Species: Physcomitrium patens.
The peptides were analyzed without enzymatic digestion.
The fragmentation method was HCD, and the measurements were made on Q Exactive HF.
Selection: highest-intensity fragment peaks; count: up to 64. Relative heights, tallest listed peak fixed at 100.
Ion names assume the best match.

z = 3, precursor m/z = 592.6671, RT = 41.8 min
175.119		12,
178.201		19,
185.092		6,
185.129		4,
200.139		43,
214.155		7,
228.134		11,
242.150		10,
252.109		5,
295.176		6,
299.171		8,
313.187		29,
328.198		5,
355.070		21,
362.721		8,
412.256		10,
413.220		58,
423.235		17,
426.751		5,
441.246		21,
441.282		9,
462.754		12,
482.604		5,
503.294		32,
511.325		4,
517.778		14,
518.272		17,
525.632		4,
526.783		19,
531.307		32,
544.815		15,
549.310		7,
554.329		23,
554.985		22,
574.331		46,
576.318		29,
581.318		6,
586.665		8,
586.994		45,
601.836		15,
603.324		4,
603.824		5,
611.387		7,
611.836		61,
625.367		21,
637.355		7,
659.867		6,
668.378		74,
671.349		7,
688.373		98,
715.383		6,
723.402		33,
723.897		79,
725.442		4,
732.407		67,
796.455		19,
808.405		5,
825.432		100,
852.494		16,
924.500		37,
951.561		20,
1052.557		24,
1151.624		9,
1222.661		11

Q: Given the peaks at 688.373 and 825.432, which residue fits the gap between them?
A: The gap amounts to 137.059; the matching residue is histidine (H) at residue mass 137.059.

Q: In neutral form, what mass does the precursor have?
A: Neutral mass = 3 × (m/z − 1.00728) = 1774.979 Da.

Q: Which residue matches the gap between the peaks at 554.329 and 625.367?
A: Here the gap is 71.038, a match for alanine (A) with its residue mass of 71.037.

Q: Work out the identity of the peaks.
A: 175.119 -> y1, 503.294 -> y5, 574.331 -> y6, 688.373 -> y7, 825.432 -> y8, 413.220 -> y8²⁺, 924.500 -> y9, 462.754 -> y9²⁺, 1052.557 -> y10, 526.783 -> y10²⁺, 1151.624 -> y11, 576.318 -> y11²⁺, 1222.661 -> y12, 611.836 -> y12²⁺, 668.378 -> y13²⁺, 732.407 -> y14²⁺, 796.455 -> y15²⁺, 531.307 -> y15³⁺, 554.985 -> y16³⁺, 185.092 -> b2, 313.187 -> b3, 441.246 -> b4, 554.329 -> b5, 625.367 -> b6, 362.721 -> b7²⁺, 852.494 -> b8, 426.751 -> b8²⁺, 951.561 -> b9, 544.815 -> b10²⁺, 601.836 -> b11²⁺, 637.355 -> b12²⁺, 671.349 -> y7-NH3, 808.405 -> y8-NH3, 517.778 -> y10-H2O²⁺, 518.272 -> y10-NH3²⁺, 603.324 -> y12-NH3²⁺, 659.867 -> y13-NH3²⁺, 723.402 -> y14-H2O²⁺, 723.897 -> y14-NH3²⁺, 295.176 -> b3-H2O, 423.235 -> b4-H2O, 586.665 -> p-H2O³⁺, 586.994 -> p-NH3³⁺, 185.129 -> int LA, 200.139 -> int AK, 214.155 -> int QL-CO, 228.134 -> int VQ, 242.150 -> int QL, 252.109 -> int HN, 299.171 -> int AVQ, 328.198 -> int AKQ, 412.256 -> int QLAV, 441.282 -> int AKQL, 603.824 -> y12-NH3²⁺+i

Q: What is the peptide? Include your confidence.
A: [Acetyl]-AAKQLAVQVHNAGGTLR - 0.99